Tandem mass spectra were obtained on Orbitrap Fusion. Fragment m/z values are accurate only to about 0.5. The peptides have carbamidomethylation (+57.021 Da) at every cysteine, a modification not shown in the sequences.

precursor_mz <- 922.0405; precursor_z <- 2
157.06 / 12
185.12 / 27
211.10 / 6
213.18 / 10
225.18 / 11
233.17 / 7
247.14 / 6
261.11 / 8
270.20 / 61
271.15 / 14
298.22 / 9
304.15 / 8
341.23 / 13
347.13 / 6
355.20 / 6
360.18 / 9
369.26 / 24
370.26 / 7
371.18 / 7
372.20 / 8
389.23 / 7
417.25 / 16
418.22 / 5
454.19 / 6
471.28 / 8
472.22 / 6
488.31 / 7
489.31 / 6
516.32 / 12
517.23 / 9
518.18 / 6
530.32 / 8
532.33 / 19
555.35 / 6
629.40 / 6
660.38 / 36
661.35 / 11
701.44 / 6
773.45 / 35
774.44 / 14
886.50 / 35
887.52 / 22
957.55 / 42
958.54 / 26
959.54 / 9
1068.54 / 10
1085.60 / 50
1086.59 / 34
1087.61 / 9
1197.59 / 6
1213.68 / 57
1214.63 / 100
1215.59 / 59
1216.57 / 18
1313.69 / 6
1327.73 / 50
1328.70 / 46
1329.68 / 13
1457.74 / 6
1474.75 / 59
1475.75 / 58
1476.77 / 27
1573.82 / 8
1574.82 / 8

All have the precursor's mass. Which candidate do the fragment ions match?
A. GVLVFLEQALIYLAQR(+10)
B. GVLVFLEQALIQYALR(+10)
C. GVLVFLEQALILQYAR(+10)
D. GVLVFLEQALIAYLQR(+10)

Final answer: B, GVLVFLEQALIQYALR(+10).

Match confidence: high
Ion assignments: 157.06 b2, 185.12 y1, 270.20 b3, 298.22 y2, 341.23 a4, 369.26 y3 or b4, 488.31 a5, 516.32 b5, 532.33 y4, 629.40 b6, 660.38 y5, 661.35 y5 isotope, 773.45 y6, 774.44 y6 isotope, 886.50 y7 or b8, 957.55 y8, 958.54 y8 isotope, 1068.54 y9-NH3, 1085.60 y9, 1086.59 y9 isotope, 1197.59 y10-NH3, 1214.63 y10, 1215.59 y10 isotope, 1327.73 y11, 1328.70 y11 isotope, 1474.75 y12, 1475.75 y12 isotope, 1573.82 y13, 1574.82 y13 isotope